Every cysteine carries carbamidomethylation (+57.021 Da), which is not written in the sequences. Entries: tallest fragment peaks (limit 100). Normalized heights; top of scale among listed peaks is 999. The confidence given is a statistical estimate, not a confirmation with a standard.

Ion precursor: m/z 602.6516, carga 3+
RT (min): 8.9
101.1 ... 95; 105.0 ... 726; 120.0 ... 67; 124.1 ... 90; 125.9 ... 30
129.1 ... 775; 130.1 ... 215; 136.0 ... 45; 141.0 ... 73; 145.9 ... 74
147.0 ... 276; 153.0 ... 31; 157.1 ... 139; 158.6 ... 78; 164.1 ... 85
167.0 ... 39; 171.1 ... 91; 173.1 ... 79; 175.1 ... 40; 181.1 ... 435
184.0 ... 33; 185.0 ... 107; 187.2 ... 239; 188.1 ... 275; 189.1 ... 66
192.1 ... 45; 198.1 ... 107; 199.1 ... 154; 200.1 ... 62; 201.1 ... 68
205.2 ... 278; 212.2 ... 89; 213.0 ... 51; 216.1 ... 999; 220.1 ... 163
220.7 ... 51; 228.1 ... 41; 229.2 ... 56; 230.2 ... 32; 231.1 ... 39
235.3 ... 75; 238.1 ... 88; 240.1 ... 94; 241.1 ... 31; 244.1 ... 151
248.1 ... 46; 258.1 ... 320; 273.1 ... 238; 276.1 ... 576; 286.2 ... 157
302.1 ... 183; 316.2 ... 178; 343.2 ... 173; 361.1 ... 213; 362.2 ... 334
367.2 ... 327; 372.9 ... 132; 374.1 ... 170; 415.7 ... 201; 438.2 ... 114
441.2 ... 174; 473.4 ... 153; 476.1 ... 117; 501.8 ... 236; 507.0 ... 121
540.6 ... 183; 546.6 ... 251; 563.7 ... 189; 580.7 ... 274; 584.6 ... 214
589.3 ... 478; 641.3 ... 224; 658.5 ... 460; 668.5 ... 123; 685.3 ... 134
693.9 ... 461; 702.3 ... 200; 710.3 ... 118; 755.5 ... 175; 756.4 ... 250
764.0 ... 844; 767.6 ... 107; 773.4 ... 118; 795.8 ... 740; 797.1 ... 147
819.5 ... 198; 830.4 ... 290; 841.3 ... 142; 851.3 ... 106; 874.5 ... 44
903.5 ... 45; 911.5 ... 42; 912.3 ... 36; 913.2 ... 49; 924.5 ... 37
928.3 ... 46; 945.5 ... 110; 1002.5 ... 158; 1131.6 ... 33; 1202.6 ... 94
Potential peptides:
  SQGM[+15.9949]ALSLGDKINLSQK, probability 99%
Formula: C75H132N22O27S; Monoisotopic mass: 1804.9353 Da; Precursor mass error: -1.3 ppm; Intensity explained: 39%; Bond coverage: 12 of 16; Observed mass: 1804.933 Da
Assigned peaks:
| m/z | ion |
|---|---|
| 147.0 | y1 |
| 362.2 | y3 |
| 238.1 | y4++ |
| 589.3 | y5 |
| 702.3 | y6 |
| 945.5 | y8 |
| 473.4 | y8++ |
| 316.2 | y8+++ |
| 1002.5 | y9 |
| 501.8 | y9++ |
| 1202.6 | y11 |
| 658.5 | y12++ |
| 693.9 | y13++ |
| 767.6 | y14++ |
| 795.8 | y15++ |
| 216.1 | b2 |
| 273.1 | b3 |
| 129.1 | y1-H2O |
| 258.1 | y2-NH3 |
| 198.1 | b2-H2O |
| 188.1 | a2 |
| 830.4 | y7 or b16++ |

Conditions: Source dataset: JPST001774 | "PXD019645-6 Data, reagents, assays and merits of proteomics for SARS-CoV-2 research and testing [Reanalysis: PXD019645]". Digestion protease: trypsin. The instrument was Orbitrap Fusion Lumos. MS2 resolution: low (0.5 m/z tolerance).